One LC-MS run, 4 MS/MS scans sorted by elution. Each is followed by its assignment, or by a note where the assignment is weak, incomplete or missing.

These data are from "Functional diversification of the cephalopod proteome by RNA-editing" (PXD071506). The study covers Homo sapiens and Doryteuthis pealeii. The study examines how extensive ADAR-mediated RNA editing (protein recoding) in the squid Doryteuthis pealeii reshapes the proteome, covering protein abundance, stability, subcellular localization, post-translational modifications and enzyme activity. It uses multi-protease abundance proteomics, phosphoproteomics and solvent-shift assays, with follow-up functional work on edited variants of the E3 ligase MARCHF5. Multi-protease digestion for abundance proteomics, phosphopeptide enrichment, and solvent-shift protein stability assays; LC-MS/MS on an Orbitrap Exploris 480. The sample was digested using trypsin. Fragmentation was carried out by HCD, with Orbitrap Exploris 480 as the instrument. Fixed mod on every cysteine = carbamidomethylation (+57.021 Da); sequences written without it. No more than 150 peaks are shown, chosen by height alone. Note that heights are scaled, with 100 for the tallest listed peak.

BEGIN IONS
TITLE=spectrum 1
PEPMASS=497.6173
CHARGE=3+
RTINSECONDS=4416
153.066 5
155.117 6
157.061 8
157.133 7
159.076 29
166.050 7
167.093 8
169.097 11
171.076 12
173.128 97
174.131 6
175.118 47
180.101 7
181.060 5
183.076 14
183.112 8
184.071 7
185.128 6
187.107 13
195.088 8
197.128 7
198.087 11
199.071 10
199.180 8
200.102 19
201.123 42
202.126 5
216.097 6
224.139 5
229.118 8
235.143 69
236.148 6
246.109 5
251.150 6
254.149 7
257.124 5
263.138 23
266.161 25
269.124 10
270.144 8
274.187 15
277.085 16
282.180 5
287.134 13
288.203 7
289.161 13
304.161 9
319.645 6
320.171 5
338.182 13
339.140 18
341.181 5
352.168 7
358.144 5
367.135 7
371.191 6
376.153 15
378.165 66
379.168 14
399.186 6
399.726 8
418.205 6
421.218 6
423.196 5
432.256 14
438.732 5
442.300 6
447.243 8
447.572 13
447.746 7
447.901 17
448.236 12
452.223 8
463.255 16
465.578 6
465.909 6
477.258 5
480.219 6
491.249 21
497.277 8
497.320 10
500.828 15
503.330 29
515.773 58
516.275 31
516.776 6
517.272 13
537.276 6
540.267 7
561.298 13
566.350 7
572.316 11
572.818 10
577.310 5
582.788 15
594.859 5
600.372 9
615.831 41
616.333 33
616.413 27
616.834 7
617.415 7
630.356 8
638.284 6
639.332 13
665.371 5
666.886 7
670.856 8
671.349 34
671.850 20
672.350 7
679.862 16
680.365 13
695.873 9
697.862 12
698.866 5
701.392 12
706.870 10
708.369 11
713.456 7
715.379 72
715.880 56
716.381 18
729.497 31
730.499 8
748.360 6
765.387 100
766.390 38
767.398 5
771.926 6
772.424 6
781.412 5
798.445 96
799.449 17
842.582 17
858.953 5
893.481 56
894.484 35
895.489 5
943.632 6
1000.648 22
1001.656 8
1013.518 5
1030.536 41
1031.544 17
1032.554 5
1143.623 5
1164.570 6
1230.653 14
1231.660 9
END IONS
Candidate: GTGSGMGTLLISKIR
Est. probability: 0.45
Not ruled out: GTGSGMGTLLLSKIR, probability 0.45
The sequence fits with Ile and with Leu.
Peaks accounted for for the leading candidate: 175.118 is y(1) | 288.203 is y(2) | 503.330 is y(4) | 616.413 is y(5) | 729.497 is y(6) | 842.582 is y(7) | 943.632 is y(8) | 1000.648 is y(9) | 500.828 is y(9)^2 | 566.350 is y(10)^2 | 594.859 is y(11)^2 | 666.886 is y(13)^2 | 159.076 is b(2) | 216.097 is b(3) | 198.087 is b(3)-H2O | 617.415 is y(5) isotope | 730.499 is y(6) isotope | 1001.656 is y(9) isotope

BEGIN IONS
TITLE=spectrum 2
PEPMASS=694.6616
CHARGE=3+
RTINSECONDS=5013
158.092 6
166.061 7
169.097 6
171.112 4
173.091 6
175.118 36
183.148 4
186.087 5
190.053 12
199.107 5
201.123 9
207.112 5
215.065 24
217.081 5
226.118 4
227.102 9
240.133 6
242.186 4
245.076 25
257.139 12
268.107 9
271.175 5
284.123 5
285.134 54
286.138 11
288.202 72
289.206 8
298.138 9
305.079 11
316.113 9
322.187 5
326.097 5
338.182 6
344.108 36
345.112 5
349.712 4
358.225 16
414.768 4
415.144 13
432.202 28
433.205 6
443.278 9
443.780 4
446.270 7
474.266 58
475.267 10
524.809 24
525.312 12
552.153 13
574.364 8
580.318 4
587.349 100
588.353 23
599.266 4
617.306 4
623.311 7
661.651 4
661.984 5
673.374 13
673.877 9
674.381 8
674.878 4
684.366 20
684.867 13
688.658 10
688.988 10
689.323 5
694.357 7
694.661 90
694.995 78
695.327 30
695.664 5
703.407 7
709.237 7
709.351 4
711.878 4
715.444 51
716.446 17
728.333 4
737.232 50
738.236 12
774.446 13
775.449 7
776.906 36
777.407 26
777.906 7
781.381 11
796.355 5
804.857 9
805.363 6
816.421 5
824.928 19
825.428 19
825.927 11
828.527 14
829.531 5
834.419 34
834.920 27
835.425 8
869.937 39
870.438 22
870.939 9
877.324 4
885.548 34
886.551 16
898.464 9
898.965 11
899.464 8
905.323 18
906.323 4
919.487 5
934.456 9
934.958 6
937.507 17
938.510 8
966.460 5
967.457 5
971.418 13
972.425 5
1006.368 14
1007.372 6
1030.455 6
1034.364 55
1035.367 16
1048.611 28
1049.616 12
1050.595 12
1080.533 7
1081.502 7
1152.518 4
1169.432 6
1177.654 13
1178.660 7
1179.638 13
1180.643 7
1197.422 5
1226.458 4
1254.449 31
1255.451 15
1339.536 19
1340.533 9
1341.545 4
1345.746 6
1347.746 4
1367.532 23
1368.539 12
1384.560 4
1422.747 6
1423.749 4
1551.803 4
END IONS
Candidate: FGFPEGS[Phospho]VELYAEKVATR isolated at M+2
Est. probability: 0.90
Mods: phosphorylation on S7 | Monoisotopic mass: 2078.9714 Da | Cleavages seen: 8 of 17 | Order not shown by the fragments: F1-V8, V15-T17
Peaks accounted for: 175.118 is y(1) | 446.270 is y(4) | 574.364 is y(5) | 703.407 is y(6) | 774.446 is y(7) | 937.507 is y(8) | 1050.595 is y(9) | 1179.638 is y(10) | 158.092 is y(1)-NH3 | 919.487 is y(8)-H2O | 775.449 is y(7) isotope | 938.510 is y(8) isotope | 1180.643 is y(10) isotope

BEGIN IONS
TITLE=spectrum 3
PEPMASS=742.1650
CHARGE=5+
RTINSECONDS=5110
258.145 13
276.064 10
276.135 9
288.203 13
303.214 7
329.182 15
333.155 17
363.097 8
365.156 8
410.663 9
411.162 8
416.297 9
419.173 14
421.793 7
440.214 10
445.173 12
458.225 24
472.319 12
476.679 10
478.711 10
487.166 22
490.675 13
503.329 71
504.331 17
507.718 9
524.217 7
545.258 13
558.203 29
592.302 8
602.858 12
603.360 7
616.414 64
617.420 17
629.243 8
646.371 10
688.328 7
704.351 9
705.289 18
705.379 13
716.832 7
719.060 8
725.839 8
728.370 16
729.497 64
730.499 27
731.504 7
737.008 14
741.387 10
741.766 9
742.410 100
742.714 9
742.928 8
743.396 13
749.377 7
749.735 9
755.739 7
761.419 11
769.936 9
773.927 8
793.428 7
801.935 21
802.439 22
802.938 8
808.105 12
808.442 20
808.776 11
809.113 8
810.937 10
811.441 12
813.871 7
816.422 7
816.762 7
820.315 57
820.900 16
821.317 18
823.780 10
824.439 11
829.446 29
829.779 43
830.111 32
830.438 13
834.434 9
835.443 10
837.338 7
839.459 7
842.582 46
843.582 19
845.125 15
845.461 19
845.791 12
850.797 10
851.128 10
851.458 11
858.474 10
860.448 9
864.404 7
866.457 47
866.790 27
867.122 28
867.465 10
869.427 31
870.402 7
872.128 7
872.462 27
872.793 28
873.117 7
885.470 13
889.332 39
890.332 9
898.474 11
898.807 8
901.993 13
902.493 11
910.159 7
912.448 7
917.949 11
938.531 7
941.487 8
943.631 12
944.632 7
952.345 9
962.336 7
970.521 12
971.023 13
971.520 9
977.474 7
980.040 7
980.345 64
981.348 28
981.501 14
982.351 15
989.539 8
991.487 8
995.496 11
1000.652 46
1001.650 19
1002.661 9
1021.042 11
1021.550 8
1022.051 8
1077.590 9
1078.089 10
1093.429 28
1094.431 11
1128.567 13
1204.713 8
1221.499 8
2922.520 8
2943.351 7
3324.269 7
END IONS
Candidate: KEAESCDCLQGFQLTHSLGGGT[Dehydrated]GSGM[Oxidation]GTLLISKIR
Est. probability: 0.40
Not ruled out: KEAESCDCLQGFQLTHSLGGGT[Dehydrated]GSGM[Oxidation]GTLLLSKIR, probability 0.40; other, probability 0.20
The sequence fits with Ile and with Leu.
Peaks accounted for for the leading candidate: 288.203 is y(2) | 416.297 is y(3) | 503.329 is y(4) | 616.414 is y(5) | 729.497 is y(6) | 842.582 is y(7) | 421.793 is y(7)^2 | 943.631 is y(8) | 472.319 is y(8)^2 | 1000.652 is y(9) | 1204.713 is y(11) | 602.858 is y(11)^2 | 646.371 is y(12)^2 | 801.935 is y(17)^2 | 858.474 is y(18)^2 | 901.993 is y(19)^2 | 970.521 is y(20)^2 | 1021.042 is y(21)^2 | 1077.590 is y(22)^2 | 761.419 is y(23)^3 | 829.446 is y(25)^3 | 872.128 is y(26)^3 | 258.145 is b(2) | 329.182 is b(3) | 458.225 is b(4) | 545.258 is b(5) | 705.289 is b(6) | 820.315 is b(7) | 410.663 is b(7)^2 | 980.345 is b(8) | 490.675 is b(8)^2 | 1093.429 is b(9) | 1221.499 is b(10) | 769.936 is y(17)-CH4SO^2 | 793.428 is y(17)-NH3^2 | 440.214 is b(4)-H2O | 962.336 is b(8)-H2O | 952.345 is a(8) | 276.064 is CD internal | 276.135 is FQ internal | 333.155 is QGF internal | 363.097 is SCD internal | 411.162 is b(7)^2 isotope | 504.331 is y(4) isotope | 603.360 is y(11)^2 isotope | 617.420 is y(5) isotope | 730.499 is y(6) isotope | 731.504 is y(6) 2nd isotope | 802.439 is y(17)^2 isotope | 802.938 is y(17)^2 2nd isotope | 821.317 is b(7) isotope | 829.779 is y(25)^3 isotope | 830.111 is y(25)^3 2nd isotope | 830.438 is y(25)^3 3rd isotope | 843.582 is y(7) isotope | 902.493 is y(19)^2 isotope | 944.632 is y(8) isotope | 971.023 is y(20)^2 isotope | 971.520 is y(20)^2 2nd isotope | 981.348 is b(8) isotope | 982.351 is b(8) 2nd isotope | 1001.650 is y(9) isotope | 1002.661 is y(9) 2nd isotope | 1021.550 is y(21)^2 isotope | 1022.051 is y(21)^2 2nd isotope | 1078.089 is y(22)^2 isotope | 1094.431 is b(9) isotope

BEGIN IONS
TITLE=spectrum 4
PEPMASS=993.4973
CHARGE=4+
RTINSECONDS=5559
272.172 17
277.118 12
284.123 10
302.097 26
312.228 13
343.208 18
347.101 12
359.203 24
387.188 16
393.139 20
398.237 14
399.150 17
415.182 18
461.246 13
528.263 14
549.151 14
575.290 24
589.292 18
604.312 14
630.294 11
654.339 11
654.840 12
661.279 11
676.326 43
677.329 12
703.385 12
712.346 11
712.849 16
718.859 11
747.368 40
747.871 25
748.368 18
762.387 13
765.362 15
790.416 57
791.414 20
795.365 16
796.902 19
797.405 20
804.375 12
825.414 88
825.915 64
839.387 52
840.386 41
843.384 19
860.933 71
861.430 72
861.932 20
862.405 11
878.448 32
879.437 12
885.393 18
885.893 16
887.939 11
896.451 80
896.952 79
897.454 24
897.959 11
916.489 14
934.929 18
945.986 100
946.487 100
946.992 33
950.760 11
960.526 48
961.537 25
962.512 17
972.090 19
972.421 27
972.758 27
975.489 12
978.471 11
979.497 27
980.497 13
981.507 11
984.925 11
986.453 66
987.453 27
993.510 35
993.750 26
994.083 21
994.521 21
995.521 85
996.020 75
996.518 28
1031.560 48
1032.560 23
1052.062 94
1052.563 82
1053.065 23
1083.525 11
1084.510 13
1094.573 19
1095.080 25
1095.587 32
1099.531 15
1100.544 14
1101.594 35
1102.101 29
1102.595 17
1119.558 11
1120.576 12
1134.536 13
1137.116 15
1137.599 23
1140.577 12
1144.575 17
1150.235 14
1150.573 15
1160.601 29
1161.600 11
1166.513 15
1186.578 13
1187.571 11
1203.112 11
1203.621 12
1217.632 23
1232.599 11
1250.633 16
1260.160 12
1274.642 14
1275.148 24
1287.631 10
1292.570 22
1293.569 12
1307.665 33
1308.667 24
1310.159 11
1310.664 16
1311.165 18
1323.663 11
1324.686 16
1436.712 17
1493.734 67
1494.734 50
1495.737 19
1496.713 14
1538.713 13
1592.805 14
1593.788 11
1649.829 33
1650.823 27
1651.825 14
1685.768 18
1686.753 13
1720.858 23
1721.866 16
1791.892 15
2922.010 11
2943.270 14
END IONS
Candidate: DFIKN[Deamidated]MITGTSQADCAVLIVAAGVGEFEAGISKNGQTR isolated at M+1
Est. probability: 0.65
Not ruled out: DFIKNMITGTSQ[Deamidated]ADCAVLIVAAGVGEFEAGISKNGQTR isolated at M+1, probability 0.25; other, probability 0.10
Peaks accounted for for the leading candidate: 461.246 is y(4) | 575.290 is y(5) | 703.385 is y(6) | 790.416 is y(7) | 960.526 is y(9) | 1031.560 is y(10) | 1160.601 is y(11) | 1307.665 is y(12) | 654.339 is y(12)^2 | 1436.712 is y(13) | 718.859 is y(13)^2 | 1493.734 is y(14) | 747.368 is y(14)^2 | 1592.805 is y(15) | 796.902 is y(15)^2 | 1649.829 is y(16) | 825.414 is y(16)^2 | 1720.858 is y(17) | 860.933 is y(17)^2 | 1791.892 is y(18) | 896.451 is y(18)^2 | 945.986 is y(19)^2 | 878.448 is y(26)^3 | 887.939 is y(18)-NH3^2 | 1496.713 is b(29)-H2O^2 | 347.101 is ADC internal | 654.840 is y(12)^2 isotope | 747.871 is y(14)^2 isotope | 748.368 is y(14)^2 2nd isotope | 791.414 is y(7) isotope | 797.405 is y(15)^2 isotope | 825.915 is y(16)^2 isotope | 861.430 is y(17)^2 isotope | 861.932 is y(17)^2 2nd isotope | 896.952 is y(18)^2 isotope | 897.454 is y(18)^2 2nd isotope | 897.959 is y(18)^2 3rd isotope | 946.487 is y(19)^2 isotope | 946.992 is y(19)^2 2nd isotope | 961.537 is y(9) isotope | 1032.560 is y(10) isotope | 1161.600 is y(11) isotope | 1308.667 is y(12) isotope | 1494.734 is y(14) isotope | 1495.737 is y(14) 2nd isotope | 1650.823 is y(16) isotope | 1651.825 is y(16) 2nd isotope | 1721.866 is y(17) isotope